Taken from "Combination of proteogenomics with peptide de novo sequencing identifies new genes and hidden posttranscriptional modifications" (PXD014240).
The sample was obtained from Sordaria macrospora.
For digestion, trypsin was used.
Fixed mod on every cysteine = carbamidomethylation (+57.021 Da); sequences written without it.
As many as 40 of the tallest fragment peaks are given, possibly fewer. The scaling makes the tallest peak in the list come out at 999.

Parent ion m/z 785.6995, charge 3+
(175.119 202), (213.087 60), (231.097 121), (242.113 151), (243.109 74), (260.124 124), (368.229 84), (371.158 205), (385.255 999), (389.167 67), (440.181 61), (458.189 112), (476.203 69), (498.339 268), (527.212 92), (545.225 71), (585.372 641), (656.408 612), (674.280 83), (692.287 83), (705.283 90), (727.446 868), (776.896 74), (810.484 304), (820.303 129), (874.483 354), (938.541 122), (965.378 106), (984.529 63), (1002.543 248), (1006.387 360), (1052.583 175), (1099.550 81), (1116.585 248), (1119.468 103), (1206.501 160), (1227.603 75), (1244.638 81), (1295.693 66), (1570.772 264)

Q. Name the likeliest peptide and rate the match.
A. SATESSFSDAGAQNQM[Oxidation]AASLPIR (prob. 99%)

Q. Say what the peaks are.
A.
175.119,y1
213.087,int TE-H2O
231.097,int TE
242.113,b3-H2O
243.109,int QN
260.124,b3
368.229,y3-NH3
371.158,b4-H2O
385.255,y3
389.167,b4
458.189,b5-H2O
476.203,b5
498.339,y4
545.225,b6-H2O
585.372,y5
656.408,y6
692.287,b7-H2O
727.446,y7
810.484,y8-CH4SO
874.483,y8
938.541,y9-CH4SO
965.378,b10-H2O
984.529,y9-H2O
1002.543,y9
1052.583,y10-CH4SO
1099.550,y10-NH3
1116.585,y10
1244.638,y11